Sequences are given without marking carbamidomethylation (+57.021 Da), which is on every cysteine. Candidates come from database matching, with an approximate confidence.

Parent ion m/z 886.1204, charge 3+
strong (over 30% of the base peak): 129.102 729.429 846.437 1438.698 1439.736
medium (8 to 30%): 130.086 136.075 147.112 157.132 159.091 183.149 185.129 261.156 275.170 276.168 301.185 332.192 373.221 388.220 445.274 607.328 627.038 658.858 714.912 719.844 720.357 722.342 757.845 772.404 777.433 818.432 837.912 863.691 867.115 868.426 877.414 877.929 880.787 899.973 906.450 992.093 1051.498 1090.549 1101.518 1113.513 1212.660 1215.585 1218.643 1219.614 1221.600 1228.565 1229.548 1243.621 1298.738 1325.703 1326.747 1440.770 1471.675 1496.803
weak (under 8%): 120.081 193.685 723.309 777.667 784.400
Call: KVNIDFEPFKPIN[+0.9840]TSLYLCDNK, probability 0.85
Formula: C121H186N28O37S; Calculated mass: 2655.3254 Da; Share of listed intensity explained: 39%; Bond coverage: 8 of 21; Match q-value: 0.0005; Taxon: Mus musculus; Neutral mass: 2655.339 Da; Residues whose order the peaks leave open: K1-I4, D5-E7, P8-F9, P11-I12, T14-D20
Interpreted peaks: imm(F) (120.081) | y1-H2O (129.102) | y1-NH3 (130.086) | imm(Y) (136.075) | y1 (147.112) | y2 (261.156) | PFK internal (373.221) | b12²⁺ (714.912) | y12²⁺ (719.844) | b13²⁺ (772.404) | a7 (818.432) | b7 (846.437) | b9 (1090.549) | y18²⁺ (1101.518) | y9 (1113.513) | b10 (1218.643) | y10 (1228.565) | y12 (1438.698)

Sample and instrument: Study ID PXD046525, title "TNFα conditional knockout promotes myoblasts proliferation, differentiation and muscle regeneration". The sample originates from Mus musculus. Proteolytic enzyme: trypsin. Mass spectrometer Orbitrap Exploris 480, fragmentation HCD.